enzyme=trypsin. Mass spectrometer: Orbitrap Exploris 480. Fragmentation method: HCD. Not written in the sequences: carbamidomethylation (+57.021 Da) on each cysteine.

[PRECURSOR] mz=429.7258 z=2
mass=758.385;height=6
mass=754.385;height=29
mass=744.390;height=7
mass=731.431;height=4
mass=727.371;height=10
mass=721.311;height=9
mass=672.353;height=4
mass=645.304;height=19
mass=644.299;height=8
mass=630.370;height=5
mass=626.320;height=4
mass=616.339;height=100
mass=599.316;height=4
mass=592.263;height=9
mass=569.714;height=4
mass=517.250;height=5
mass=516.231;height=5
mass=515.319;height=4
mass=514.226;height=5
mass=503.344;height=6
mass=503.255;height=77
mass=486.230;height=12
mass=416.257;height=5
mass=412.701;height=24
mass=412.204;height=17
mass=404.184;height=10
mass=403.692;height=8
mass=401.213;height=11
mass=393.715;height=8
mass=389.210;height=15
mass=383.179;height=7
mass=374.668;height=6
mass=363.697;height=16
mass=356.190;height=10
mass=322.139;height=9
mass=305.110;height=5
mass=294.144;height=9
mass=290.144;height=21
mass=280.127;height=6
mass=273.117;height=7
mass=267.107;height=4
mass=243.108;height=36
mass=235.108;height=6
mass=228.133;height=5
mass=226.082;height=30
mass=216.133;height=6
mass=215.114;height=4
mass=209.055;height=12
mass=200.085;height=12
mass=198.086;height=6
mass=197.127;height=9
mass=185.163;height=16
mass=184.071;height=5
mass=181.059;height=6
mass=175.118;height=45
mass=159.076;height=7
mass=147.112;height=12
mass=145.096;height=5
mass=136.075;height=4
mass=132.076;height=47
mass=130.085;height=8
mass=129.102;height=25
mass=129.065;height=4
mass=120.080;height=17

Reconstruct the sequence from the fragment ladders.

The neutral mass is 857.437 Da for the 2+ precursor at m/z 429.7258.

Here is the y series, read from the C-terminus and starting from water plus a proton (19.018):
y1 175.118: +156.100 = R
y2 290.144: +115.026 = D
y3 389.210: +99.066 = V
y4 503.255: +114.045 = N
y5 616.339: +113.084 = L/I
y6 744.390: +128.051 = Q
The gap from the last y ion to the whole peptide (MH+) is 114.05, which corresponds to N

The b-ion series, read from the N-terminus, with a start of 1.007 (one proton):
b2 243.108: +242.101 = possibly N + Q
b3 356.190: +113.082 = L/I

Match: NQLNVDR, calculated mass 857.436 Da. The steps do not tell L from I, so the letters chosen there are not shown by the ladders.

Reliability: 0.99
Explained peaks:
y1	175.118
a2	215.114
b2-NH3	226.082
internal LN	228.133
b2	243.108
y2-NH3	273.117
y2	290.144
b3	356.190
y6-H2O^2+	363.697
y3	389.210
y4-NH3	486.230
y4	503.255
y5-NH3	599.316
y5	616.339
y6-NH3	727.371
y6	744.390